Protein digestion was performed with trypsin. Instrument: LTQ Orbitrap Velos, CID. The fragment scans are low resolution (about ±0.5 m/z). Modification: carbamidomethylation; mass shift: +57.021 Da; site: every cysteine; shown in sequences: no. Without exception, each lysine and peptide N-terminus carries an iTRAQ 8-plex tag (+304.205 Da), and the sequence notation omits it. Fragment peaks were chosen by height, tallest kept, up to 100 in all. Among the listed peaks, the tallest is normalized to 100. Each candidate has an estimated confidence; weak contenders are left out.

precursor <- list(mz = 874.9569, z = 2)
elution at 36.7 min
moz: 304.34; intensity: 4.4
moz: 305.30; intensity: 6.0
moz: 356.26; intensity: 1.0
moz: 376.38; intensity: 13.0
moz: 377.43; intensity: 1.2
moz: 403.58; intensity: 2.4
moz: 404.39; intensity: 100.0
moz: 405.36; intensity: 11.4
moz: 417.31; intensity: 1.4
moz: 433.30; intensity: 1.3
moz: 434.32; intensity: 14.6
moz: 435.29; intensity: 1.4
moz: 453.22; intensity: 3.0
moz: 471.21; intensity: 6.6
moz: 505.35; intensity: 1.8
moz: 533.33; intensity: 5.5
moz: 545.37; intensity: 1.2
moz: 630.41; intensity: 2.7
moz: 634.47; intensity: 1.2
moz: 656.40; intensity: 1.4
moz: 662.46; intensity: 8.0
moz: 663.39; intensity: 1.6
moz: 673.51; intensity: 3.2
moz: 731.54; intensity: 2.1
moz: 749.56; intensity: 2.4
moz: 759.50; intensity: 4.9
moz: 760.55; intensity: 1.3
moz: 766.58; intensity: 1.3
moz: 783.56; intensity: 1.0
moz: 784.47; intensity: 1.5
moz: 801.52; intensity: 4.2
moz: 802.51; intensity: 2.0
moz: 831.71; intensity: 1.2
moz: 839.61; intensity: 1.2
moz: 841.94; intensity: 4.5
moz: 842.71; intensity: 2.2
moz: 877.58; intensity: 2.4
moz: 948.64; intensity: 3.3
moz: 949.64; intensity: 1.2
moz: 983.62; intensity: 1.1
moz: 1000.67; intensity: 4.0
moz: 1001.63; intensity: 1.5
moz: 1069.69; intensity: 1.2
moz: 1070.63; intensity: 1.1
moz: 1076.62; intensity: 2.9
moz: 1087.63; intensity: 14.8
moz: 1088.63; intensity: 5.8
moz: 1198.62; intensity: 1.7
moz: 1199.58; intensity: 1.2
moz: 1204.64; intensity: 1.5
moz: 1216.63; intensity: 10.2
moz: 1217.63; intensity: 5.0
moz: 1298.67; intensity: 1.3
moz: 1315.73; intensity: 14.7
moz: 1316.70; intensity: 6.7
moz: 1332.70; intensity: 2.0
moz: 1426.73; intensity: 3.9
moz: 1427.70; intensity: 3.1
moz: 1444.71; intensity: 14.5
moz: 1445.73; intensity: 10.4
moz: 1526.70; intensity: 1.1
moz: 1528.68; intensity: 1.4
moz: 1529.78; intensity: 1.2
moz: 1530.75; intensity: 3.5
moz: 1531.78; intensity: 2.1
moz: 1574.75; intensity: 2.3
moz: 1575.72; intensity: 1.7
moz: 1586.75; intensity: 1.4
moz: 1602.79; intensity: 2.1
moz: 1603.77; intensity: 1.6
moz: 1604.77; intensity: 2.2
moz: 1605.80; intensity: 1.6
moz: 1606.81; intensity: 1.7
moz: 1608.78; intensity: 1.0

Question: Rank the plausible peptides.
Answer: EVESQAQQQLER, near certain, 99%

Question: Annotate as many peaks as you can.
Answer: 304.34 -> y2+, 673.51 -> y5+, 801.52 -> y6+, 1000.67 -> y8+, 1087.63 -> y9+, 1216.63 -> y10+, 1315.73 -> y11+, 434.32 -> b1+, 533.33 -> b2+, 662.46 -> b3+, 749.56 -> b4+, 877.58 -> b5+, 948.64 -> b6+, 1076.62 -> b7+, 1332.70 -> b9+, 1574.75 -> b11+, 731.54 -> b4-H2O+, 435.29 -> b1+ M+1, 663.39 -> b3+ M+1, 802.51 -> y6+ M+1, 949.64 -> b6+ M+1, 1001.63 -> y8+ M+1, 1088.63 -> y9+ M+1, 1217.63 -> y10+ M+1, 1316.70 -> y11+ M+1, 1575.72 -> b11+ M+1

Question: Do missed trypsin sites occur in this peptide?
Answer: Zero.

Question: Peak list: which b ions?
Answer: b1, b2, b3, b4, b5, b6, b7, b9 and b11.

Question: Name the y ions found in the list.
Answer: y2, y5, y6, y8, y9, y10 and y11.

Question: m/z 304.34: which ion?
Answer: m/z 304.34 is due to y2+, that is, the last 2 residues (ER), charge 1+.